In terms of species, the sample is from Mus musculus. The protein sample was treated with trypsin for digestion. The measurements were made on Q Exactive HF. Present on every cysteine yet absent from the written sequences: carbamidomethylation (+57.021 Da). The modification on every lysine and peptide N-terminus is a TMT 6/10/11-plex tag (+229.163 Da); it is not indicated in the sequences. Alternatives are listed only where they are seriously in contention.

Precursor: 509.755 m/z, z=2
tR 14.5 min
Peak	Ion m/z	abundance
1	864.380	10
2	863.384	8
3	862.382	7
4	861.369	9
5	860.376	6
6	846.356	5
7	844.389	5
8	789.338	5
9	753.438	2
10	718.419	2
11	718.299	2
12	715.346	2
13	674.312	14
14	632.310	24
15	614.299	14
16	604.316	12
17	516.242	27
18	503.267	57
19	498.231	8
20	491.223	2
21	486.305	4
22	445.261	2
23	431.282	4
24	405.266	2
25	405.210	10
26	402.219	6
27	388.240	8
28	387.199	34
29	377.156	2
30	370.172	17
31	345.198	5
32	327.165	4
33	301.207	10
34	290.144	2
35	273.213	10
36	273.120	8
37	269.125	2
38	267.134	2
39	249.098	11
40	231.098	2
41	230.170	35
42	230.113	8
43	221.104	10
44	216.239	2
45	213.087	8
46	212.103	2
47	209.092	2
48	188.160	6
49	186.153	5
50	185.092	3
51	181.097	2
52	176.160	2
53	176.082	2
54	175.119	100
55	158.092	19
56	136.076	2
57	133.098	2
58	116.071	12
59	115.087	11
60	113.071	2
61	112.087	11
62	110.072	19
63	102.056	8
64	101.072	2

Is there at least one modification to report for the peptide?
No reportable modification.

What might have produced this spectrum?
ASDEPDR
Match confidence: 0.99

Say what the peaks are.
175.119 = y1, 290.144 = y2, 387.199 = y3, 516.242 = y4, 718.299 = y6, 301.207 = b1, 388.240 = b2, 503.267 = b3, 632.310 = b4, 844.389 = b6, 158.092 = y1-NH3, 273.120 = y2-NH3, 370.172 = y3-NH3, 498.231 = y4-H2O, 614.299 = b4-H2O, 273.213 = a1, 604.316 = a4, 185.092 = int(PD-CO), 213.087 = int(PD), 102.056 = Imm-E, 112.087 = Imm-R-NH3, 230.170 = cleaved tag

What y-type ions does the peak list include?
y1, y2, y3, y4 and y6.

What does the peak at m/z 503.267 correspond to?
The signal at m/z 503.267 corresponds to b3, namely the first 3 residues (ASD), charge 1+.